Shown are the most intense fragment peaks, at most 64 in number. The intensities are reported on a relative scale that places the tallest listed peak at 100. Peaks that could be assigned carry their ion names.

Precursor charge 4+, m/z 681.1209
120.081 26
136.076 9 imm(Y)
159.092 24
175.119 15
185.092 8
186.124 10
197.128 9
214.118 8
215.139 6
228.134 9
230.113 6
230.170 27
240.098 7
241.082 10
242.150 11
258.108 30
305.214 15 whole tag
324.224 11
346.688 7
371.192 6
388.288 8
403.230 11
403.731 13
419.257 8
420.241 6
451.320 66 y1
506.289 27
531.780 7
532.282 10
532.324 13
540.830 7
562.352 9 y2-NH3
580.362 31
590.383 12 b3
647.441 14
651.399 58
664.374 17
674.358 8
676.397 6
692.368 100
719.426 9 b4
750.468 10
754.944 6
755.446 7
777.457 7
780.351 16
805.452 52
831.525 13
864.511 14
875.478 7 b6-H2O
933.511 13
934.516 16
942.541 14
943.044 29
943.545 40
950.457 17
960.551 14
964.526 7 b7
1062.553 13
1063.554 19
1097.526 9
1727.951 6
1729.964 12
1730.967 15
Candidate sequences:
1. [+304.2071]-VSVESSAVNTTLIVYDC[+57.0215]QK[+304.2071] | low, 60%
2. another sequence or form | low, 40%
Measured neutral mass: 2720.454 Da
Probable second peptide in the scan: [+304.2071]-GGSWIQEINVAEK[+304.2071], 3+, precursor 680.39. Ions: 419.257 b2, 506.289 b3, 580.362 y2, 651.399 y3, 692.368 b4, 750.468 y4, 805.452 b5, 864.511 y5, 933.511 b6, 1062.553 b7

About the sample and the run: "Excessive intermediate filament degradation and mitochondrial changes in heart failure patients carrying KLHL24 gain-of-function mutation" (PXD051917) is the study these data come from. Organism: Homo sapiens. Protease: trypsin. Spectra were recorded on Orbitrap Exploris 480 using HCD fragmentation.